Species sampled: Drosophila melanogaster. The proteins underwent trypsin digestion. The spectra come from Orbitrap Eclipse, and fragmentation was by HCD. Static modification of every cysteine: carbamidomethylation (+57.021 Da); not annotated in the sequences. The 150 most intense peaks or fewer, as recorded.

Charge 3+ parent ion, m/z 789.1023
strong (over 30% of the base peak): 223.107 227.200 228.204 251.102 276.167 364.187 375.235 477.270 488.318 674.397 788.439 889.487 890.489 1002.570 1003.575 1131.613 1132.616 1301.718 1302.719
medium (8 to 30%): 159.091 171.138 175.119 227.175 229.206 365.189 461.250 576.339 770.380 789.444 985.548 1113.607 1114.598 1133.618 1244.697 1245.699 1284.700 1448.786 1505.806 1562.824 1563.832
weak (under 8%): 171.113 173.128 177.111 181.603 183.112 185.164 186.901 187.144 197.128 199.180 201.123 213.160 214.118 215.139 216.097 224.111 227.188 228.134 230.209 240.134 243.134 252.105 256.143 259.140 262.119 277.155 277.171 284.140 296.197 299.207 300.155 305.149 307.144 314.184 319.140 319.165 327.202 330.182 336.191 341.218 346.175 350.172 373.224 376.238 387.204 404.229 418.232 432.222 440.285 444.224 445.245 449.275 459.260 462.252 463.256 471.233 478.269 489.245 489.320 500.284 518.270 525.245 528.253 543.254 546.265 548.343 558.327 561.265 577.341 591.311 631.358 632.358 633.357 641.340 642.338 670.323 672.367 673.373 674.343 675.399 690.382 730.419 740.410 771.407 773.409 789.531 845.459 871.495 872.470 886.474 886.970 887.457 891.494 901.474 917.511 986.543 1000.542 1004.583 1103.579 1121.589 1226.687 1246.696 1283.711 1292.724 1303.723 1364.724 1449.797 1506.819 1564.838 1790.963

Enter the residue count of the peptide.
Residues: 22.

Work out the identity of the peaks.
y7 = 889.487, b3 = 364.187, y9 = 1131.613, y8 = 1002.570, b2 = 251.102, a2 = 223.107, y11 = 1301.718, y3 = 375.235, y7 M+1 = 890.489, y9 M+1 = 1132.616, y4 = 488.318, b4 = 477.270, y5 = 674.397, y8 M+1 = 1003.575, y2 = 276.167, y11 M+1 = 1302.719, y14 = 1562.824, imm. W = 159.091, y10 = 1244.697, y9-18 = 1113.607, b3 M+1 = 365.189, y14 M+1 = 1563.832, y1 = 175.119, y11-17 = 1284.700, y13 = 1505.806, y12 = 1448.786, b5 = 576.339, y9 M+2 = 1133.618, y10 M+1 = 1245.699, internal IL = 227.175, y8-17 = 985.548, y5 M+1 = 675.399, b4-18 = 459.260, y12 M+1 = 1449.797, y4 M+1 = 489.320, b3-18 = 346.175, internal LT = 215.139, b2 M+1 = 252.105, y11 M+2 = 1303.723, internal LV-28 = 185.164, y3 M+1 = 376.238, y13 M+1 = 1506.819, y7^2 = 445.245, internal GGFG = 319.140, a4 = 449.275, b5-18 = 558.327, y11-18 = 1283.711, internal VT-18 = 183.112, internal LVGG = 327.202, internal GGF = 262.119, b7 = 690.382, internal GL = 171.113, internal LV = 213.160, y6-17 = 771.407, b10 = 917.511, y8 M+2 = 1004.583, b12-18 = 1103.579, internal IL-28 = 199.180, internal TN = 216.097, b7-18 = 672.367, y14 M+2 = 1564.838, b4 M+1 = 478.269, internal GGL = 228.134, y10 M+2 = 1246.696, a5 = 548.343, internal LE = 243.134, y17-18^2 M+1 = 886.970, internal VGG = 214.118, y7 M+2 = 891.494, y10-18 = 1226.687, y14-17^2 = 773.409, b12 = 1121.589, b5 M+1 = 577.341, y17-18^2 = 886.474, y2 M+1 = 277.171, internal WLVT = 500.284, internal LT-18 = 197.128, internal VT-28 = 173.128, y8-17 M+1 = 986.543, a2 M+1 = 224.111, internal YI = 277.155, a3 = 336.191, internal LT-28 = 187.144, internal GLE = 300.155, b7-18 M+1 = 673.373, internal VT = 201.123, y2-17 = 259.140

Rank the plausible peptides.
SYILVGGLGGFGLELTNWLVTR - 99%

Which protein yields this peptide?
Fatty acid synthase (FASN1, B7Z001), residues 1915 to 1936.